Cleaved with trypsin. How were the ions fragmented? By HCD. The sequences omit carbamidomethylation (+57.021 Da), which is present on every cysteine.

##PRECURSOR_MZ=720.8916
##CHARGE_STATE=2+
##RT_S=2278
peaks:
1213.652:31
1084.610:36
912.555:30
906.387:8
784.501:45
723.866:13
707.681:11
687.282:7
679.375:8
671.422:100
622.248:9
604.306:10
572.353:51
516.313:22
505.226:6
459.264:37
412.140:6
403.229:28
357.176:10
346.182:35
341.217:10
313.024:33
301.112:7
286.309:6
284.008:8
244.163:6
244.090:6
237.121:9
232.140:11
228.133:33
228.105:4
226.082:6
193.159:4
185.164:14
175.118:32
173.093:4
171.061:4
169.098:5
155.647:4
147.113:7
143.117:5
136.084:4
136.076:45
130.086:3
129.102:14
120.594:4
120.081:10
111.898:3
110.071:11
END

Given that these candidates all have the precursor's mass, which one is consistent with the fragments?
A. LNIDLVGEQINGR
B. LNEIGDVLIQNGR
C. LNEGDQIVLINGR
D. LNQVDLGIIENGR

C: LNEGDQIVLINGR.

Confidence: confident, 99%
Fragment matches: 175.118: y1, 226.082: internal-NE-H2O, 228.133: b2, 232.140: y2, 244.090: internal-NE, 301.112: internal-NEG, 341.217: internal-QIV, 346.182: y3, 357.176: b3, 459.264: y4, 572.353: y5, 671.422: y6, 784.501: y7, 912.555: y8, 1084.610: y10, 1213.652: y11